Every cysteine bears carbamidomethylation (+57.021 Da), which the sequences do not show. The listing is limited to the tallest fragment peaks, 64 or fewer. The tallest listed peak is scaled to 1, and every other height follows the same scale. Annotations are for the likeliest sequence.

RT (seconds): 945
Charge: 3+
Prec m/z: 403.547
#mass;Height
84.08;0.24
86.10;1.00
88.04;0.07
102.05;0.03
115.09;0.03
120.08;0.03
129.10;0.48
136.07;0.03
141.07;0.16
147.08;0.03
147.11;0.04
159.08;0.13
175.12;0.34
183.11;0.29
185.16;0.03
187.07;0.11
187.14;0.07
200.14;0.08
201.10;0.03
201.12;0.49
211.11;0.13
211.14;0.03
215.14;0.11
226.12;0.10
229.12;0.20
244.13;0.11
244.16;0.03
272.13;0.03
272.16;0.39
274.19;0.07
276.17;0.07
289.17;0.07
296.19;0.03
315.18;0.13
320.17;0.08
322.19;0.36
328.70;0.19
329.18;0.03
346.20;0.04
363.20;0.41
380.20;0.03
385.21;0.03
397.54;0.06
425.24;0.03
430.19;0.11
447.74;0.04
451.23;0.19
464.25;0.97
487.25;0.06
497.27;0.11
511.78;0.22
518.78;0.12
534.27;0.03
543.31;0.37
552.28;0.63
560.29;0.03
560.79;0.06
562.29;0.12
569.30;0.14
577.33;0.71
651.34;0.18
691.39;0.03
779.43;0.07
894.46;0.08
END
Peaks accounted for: 84.08 -> immonium K-NH3; 88.04 -> immonium D; 102.05 -> immonium E; 120.08 -> immonium F; 159.08 -> a2; 175.12 -> y1; 187.07 -> b2; 226.12 -> y3(2+); 320.17 -> b6-H2O(2+); 322.19 -> y2; 329.18 -> b6(2+); 397.54 -> parent-H2O(3+); 430.19 -> b4; 447.74 -> y7(2+); 451.23 -> y3; 487.25 -> int. DKDK; 511.78 -> y8(2+); 534.27 -> y4-H2O; 552.28 -> y4; 560.29 -> y9-H2O(2+); 560.79 -> y9-NH3(2+); 569.30 -> y9(2+); 651.34 -> y5; 779.43 -> y6; 894.46 -> y7
Candidate sequences:
- ADKDKVTEFR [99%]
Formula: C52H85N15O18; Theoretical neutral mass: 1207.6197 Da; Bonds covered: 9 of 9; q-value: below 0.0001; Protein match: Phosphoglycerate kinase (A0A7M7LML8); Organism: Nasonia vitripennis; Order taken from the database: none

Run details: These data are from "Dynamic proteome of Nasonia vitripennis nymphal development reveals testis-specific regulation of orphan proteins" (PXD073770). Sampled organism(s): Nasonia vitripennis. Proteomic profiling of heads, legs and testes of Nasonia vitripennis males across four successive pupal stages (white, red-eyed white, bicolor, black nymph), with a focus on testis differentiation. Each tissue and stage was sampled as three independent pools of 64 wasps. Digestion of the proteins employed trypsin. Acquired on Q Exactive HF.